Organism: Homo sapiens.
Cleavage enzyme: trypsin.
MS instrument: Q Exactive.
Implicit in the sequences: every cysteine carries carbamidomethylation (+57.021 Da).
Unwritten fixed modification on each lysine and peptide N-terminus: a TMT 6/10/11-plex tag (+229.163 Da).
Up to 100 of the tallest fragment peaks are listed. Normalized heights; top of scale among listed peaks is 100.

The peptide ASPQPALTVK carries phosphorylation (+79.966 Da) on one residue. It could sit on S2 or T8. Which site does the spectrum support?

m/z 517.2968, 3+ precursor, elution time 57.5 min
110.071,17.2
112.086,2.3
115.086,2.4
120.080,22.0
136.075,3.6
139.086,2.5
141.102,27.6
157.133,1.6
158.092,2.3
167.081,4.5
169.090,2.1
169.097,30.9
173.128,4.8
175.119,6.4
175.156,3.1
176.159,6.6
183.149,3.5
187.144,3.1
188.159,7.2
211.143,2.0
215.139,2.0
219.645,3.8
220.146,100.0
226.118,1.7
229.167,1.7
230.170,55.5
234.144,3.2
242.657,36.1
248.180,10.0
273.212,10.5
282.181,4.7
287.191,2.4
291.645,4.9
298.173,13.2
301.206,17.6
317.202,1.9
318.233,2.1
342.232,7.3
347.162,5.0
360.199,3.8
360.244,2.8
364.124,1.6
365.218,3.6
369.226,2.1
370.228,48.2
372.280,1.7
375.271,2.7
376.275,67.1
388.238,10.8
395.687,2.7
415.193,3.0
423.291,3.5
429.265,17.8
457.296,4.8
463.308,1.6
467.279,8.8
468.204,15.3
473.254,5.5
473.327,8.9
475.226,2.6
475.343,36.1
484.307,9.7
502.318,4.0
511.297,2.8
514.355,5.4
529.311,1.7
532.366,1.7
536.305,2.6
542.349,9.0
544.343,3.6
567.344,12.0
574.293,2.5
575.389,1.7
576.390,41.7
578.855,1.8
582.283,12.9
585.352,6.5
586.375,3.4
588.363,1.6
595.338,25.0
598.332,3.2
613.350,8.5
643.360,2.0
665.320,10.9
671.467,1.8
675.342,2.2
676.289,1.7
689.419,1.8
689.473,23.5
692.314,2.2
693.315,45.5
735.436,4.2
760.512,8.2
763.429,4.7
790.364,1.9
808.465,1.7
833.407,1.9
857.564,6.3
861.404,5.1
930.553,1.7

The modified site is S2, giving AS(+79.97)PQPALTVK. A modification at S2 accounts for y3 at 576.390, y4 at 689.473 and b4 at 693.315, whereas one at T8 does not.

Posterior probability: 0.99
Fragment ions:
376.275: y1
475.343: y2
576.390: y3
689.473: y4
760.512: y5
857.564: y6
301.206: b1
468.204: b2
693.315: b4
790.364: b5
861.404: b6
671.467: y4-H2O
484.307: y7-H2O++
370.228: b2-H3PO4
467.279: b3-H3PO4
595.338: b4-H3PO4
676.289: b4-NH3
763.429: b6-H3PO4
273.212: a1
665.320: a4
833.407: a6
282.181: int. PAL
230.170: cleaved tag